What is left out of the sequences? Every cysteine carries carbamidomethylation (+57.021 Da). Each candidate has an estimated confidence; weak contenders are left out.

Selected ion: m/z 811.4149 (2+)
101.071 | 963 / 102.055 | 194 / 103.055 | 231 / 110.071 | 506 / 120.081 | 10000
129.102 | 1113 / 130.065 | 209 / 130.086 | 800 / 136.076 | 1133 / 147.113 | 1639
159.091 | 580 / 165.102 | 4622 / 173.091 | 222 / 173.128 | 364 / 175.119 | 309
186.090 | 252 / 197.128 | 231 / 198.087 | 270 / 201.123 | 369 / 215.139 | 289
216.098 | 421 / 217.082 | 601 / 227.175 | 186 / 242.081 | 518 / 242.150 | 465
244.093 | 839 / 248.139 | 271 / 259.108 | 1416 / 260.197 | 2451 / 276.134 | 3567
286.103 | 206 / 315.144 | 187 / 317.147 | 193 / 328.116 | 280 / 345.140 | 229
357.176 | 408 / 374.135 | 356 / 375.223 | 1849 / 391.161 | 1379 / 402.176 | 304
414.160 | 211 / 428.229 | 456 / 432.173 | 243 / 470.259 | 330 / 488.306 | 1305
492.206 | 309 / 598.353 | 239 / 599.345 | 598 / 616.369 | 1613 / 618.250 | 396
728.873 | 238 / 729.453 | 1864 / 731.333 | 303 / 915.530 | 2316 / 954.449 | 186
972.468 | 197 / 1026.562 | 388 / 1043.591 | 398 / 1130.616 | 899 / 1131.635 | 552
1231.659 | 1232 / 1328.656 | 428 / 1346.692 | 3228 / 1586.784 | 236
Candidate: FQDTSQWLQIDLK, 99%
Modified residues: none; Calculated mass: 1620.8148 Da; Mass error: +0.3 ppm; Share of listed intensity explained: 78%; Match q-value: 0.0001; Taxon: Danio rerio; Observed mass: 1620.815 Da
Peak labels: 147.113 y_1 | 260.197 y_2 | 375.223 y_3 | 488.306 y_4 | 616.369 y_5 | 729.453 y_6 | 915.530 y_7 | 1043.591 y_8 | 1130.616 y_9 | 1231.659 y_10 | 1346.692 y_11 | 276.134 b_2 | 391.161 b_3 | 492.206 b_4 | 129.102 y_1-H2O | 130.086 y_1-NH3 | 598.353 y_5-H2O | 599.345 y_5-NH3 | 1026.562 y_8-NH3 | 728.873 y_12-H2O 2+ | 259.108 b_2-NH3 | 374.135 b_3-NH3 | 248.139 a_2 | 198.087 internal SQ-H2O | 216.098 internal SQ | 217.082 internal DT | 242.150 internal LQ | 244.093 internal QD | 315.144 internal QW | 317.147 internal TSQ | 345.140 internal QDT | 357.176 internal QID | 402.176 internal SQW | 428.229 internal QWL | 432.173 internal QDTS | 470.259 internal LQID | 101.071 imm Q | 120.081 imm F | 159.091 imm W

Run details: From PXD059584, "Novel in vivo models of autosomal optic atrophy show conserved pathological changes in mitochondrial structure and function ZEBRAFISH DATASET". organism=Danio rerio. Conditions of this sample: material: larval heads. Protease used: trypsin. Instrument used: Q Exactive. Processing: isotope clusters collapsed and converted to charge 1; other peaks left as measured.